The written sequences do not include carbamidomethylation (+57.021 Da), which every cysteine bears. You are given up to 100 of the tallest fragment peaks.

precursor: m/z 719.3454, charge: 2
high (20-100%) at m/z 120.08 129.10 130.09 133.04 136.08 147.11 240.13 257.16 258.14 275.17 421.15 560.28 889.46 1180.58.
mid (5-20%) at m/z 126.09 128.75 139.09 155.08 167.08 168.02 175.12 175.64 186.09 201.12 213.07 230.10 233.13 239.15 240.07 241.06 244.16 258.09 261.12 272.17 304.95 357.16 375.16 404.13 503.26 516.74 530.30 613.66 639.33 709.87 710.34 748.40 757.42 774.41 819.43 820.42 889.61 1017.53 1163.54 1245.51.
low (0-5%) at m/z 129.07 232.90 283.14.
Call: CPYKDTLGPMQK, very strong, 99%
Elemental formula: C62H100N16O19S2; Matched intensity: 69%; Bond coverage: 10 of 11; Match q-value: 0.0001; Protein: Eukaryotic translation initiation factor 3 subunit G (Eif3g, Q9Z1D1); Protein's organism: Mus musculus; Neutral mass: 1436.676 Da
Peaks accounted for:
y1-H2O+ 129.10
y1-NH3+ 130.09
a1+ 133.04
Imm-Y 136.08
y1+ 147.11
int. GP 155.08
a2+ 230.10
int. PY-CO 233.13
y2-H2O+ 257.16
b2+ 258.09
y2-NH3+ 258.14
int. PY 261.12
y2+ 275.17
int. PMQ 357.16
b3+ 421.15
y4+ 503.26
b9++ 516.74
y5+ 560.28
y11++ 639.33
precursor-H2O++ 710.34
y7+ 774.41
y8+ 889.46
y9+ 1017.53
b10+ 1163.54
y10+ 1180.58

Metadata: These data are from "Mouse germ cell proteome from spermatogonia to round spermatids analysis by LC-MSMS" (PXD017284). Source species: Mus musculus. Sample details: material: male germ cells; fraction: fraction 3. Protease: trypsin. The measurements used Q Exactive HF as the mass spectrometer and HCD for fragmentation.